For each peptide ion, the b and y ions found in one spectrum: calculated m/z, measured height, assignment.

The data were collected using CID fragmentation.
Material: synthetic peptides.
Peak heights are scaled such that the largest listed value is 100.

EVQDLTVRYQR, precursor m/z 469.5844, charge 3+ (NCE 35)
175.12 1 y1
229.12 2 b2
233.62 1 y3 2+
303.18 1 y2
311.67 7 y4 2+
357.18 2 b3
361.21 23 y5 2+
411.73 100 y6 2+
466.24 2 y3
468.27 1 y7 2+
472.20 1 b4
525.79 99 y8 2+
552.79 1 b9 2+
585.29 1 b5
589.82 26 y9 2+
616.82 3 b10 2+
622.34 1 y4
639.35 1 y10 2+
686.34 1 b6
721.41 1 y5
785.40 1 b7
822.46 1 y6

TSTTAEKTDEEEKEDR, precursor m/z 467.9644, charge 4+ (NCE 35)
145.58 1 y2 2+
175.12 2 y1
183.10 1 y4 3+
189.09 12 b2
210.10 1 y3 2+
226.11 1 y5 3+
274.15 1 y4 2+
290.13 4 b3
290.15 4 y2
312.14 1 y7 3+
338.67 14 y5 2+
384.17 2 y9 3+
391.18 1 b4
403.19 4 y6 2+
410.71 1 b8 2+
419.19 3 y3
462.22 1 b5
484.22 1 b13 3+
493.56 13 y12 3+
525.22 2 y8 2+
527.24 33 b14 3+
527.24 33 y13 3+
547.28 2 y4
575.75 8 y9 2+
589.93 100 y15 3+
597.26 18 b11 2+
639.79 1 y10 2+
661.78 1 b12 2+
676.33 1 y5
704.32 1 y11 2+
719.36 1 b7
739.83 5 y12 2+
790.35 1 b14 2+
790.36 1 y13 2+
805.37 1 y6
935.43 1 b9
1064.47 1 b10
1150.49 1 y9

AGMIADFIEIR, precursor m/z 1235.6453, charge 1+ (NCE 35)
373.19 1 b4
417.25 1 y3
444.23 1 b5
530.33 3 y4
559.25 1 b6
677.40 100 y5
706.32 5 b7
792.43 4 y6
819.41 4 b8
863.46 2 y7
948.45 6 b9
976.55 2 y8
1061.53 2 b10
1107.59 8 y9
1164.61 1 y10

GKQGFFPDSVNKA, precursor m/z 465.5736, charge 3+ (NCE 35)
186.11 6 b4 2+
186.12 6 b2
216.13 1 y4 2+
218.15 1 y2
259.64 1 b5 2+
259.65 1 y5 2+
314.18 1 b3
317.16 1 y6 2+
332.19 5 y3
333.17 15 b6 2+
365.69 100 y7 2+
371.20 1 b4
381.70 6 b7 2+
431.26 5 y4
439.21 20 b8 2+
439.22 20 y8 2+
482.73 3 b9 2+
512.76 1 y9 2+
518.27 19 b5
518.29 19 y5
532.26 3 b10 2+
541.27 2 y10 2+
589.29 3 b11 2+
605.30 10 y11 2+
633.32 8 y6
653.33 13 b12 2+
665.34 34 b6
669.35 1 y12 2+
730.37 20 y7
762.39 1 b7
877.42 1 b8
877.44 1 y8
964.45 1 b9

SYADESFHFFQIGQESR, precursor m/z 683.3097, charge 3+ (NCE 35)
251.10 10 b2
260.13 1 y4 2+
262.15 2 y2
288.64 1 y5 2+
322.14 3 b3
345.18 3 y6 2+
391.19 4 y3
409.21 1 y7 2+
437.17 3 b4
469.19 1 b8 2+
482.75 1 y8 2+
519.25 9 y4
542.72 1 b9 2+
556.28 1 y9 2+
566.21 3 b5
576.27 40 y5
616.26 8 b10 2+
624.81 5 y10 2+
653.24 1 b6
689.36 10 y6
698.34 4 y11 2+
736.83 25 b12 2+
741.86 10 y12 2+
765.34 9 b13 2+
800.31 1 b7
806.38 8 y13 2+
817.42 9 y7
829.37 3 b14 2+
893.89 6 b15 2+
899.41 100 y15 2+
937.37 2 b8
937.41 2 b16 2+
964.48 1 y8
1084.44 2 b9
1111.55 1 y9
1231.51 1 b10
1359.56 3 b11
1472.65 1 b12

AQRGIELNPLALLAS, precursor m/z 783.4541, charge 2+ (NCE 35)
290.17 1 y3
356.20 1 b3
403.26 2 y4
413.23 1 b4
474.29 1 y5
490.27 1 b9 2+
526.31 6 b5
546.81 2 b10 2+
582.33 26 b11 2+
587.38 1 y6
638.87 100 b12 2+
655.35 4 b6
684.43 11 y7
695.41 49 b13 2+
730.93 95 b14 2+
768.44 5 b7
798.47 1 y8
882.48 16 b8
911.56 1 y9
979.53 1 b9
1040.60 2 y10
1092.62 6 b10
1153.68 1 y11
1163.65 14 b11
1210.70 1 y12
1276.74 12 b12
1366.81 1 y13
1389.82 1 b13